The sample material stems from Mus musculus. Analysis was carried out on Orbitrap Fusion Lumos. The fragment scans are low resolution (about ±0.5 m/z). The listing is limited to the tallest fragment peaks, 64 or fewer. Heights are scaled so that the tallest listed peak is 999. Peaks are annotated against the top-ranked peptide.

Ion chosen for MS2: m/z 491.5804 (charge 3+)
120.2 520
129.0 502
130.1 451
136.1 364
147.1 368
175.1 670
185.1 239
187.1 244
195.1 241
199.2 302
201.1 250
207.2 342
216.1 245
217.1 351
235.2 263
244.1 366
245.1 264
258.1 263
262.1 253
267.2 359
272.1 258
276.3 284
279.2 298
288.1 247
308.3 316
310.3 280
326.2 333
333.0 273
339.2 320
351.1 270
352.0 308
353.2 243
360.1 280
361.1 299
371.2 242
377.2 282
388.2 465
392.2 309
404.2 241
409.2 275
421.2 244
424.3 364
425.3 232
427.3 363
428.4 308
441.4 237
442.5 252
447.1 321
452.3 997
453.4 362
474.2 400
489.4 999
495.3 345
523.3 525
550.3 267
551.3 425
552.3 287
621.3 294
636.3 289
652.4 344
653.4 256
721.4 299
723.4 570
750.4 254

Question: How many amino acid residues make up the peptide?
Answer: 12 residues long.

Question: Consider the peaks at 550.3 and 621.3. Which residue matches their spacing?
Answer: Between the peaks lies a gap of 71.0, matching alanine (A), for which the residue mass is 71.0.

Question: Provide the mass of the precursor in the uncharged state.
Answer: M = (m/z − 1.00728) × 3 = 1471.719 Da.

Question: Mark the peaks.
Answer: 175.1 -> y1, 388.2 -> y3, 489.4 -> y4, 636.3 -> y5, 723.4 -> y6, 550.3 -> b4, 621.3 -> b5, 750.4 -> b6, 371.2 -> y3-NH3, 339.2 -> b3-H3PO4, 452.3 -> b4-H3PO4, 523.3 -> b5-H3PO4, 262.1 -> b5-H3PO4(2+), 551.3 -> b10-H3PO4(2+), 129.0 -> a1, 409.2 -> a3, 120.2 -> F immonium, 453.4 -> b4-H3PO4 iso1

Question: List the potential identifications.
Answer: RLS[Phospho]LAESFTNVR - 99%

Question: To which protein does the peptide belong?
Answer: Trafficking kinesin-binding protein 1 (Trak1, Q6PD31), residues 714 to 725.

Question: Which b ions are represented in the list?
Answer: b4, b5 and b6.

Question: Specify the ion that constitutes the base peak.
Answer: The peak at m/z 489.4 belongs to y4, i.e. the last 4 residues (TNVR), charge 1+.